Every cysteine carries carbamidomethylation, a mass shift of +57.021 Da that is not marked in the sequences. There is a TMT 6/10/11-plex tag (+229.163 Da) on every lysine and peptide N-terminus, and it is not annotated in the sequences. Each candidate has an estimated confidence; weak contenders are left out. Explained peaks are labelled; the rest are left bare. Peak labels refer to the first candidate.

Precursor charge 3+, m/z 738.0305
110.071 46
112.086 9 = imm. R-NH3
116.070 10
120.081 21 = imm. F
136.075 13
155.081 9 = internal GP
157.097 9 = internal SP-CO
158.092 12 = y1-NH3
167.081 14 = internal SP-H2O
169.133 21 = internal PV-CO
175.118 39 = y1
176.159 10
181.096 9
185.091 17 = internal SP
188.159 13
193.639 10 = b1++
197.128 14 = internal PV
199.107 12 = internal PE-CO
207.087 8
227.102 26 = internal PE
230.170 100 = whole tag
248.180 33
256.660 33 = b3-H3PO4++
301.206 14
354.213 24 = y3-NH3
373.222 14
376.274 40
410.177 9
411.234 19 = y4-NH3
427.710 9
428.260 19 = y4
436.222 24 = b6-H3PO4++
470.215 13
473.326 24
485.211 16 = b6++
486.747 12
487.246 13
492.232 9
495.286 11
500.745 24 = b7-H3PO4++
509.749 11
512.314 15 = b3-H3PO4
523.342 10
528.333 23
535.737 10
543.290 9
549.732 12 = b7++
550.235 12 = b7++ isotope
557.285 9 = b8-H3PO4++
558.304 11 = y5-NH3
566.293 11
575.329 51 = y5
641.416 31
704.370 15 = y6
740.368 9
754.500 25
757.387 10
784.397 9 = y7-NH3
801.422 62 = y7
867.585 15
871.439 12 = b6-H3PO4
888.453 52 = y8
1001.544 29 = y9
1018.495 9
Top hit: RGS[Phospho]MNNELLSPEFGPVR (99%)
Explained intensity: 61% | Backbone bonds with an ion: 10 of 16 | Source protein: Membrane-associated phosphatidylinositol transfer protein 1 (PITPNM1, O00562) | Residues: 591-607 | Organism: Homo sapiens | Precursor neutral mass: 2211.070 Da

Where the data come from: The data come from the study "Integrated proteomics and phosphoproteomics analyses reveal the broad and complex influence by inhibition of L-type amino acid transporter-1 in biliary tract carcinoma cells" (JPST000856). Sample species: Homo sapiens. Digestion of the proteins employed trypsin. Acquisition was done on Q Exactive.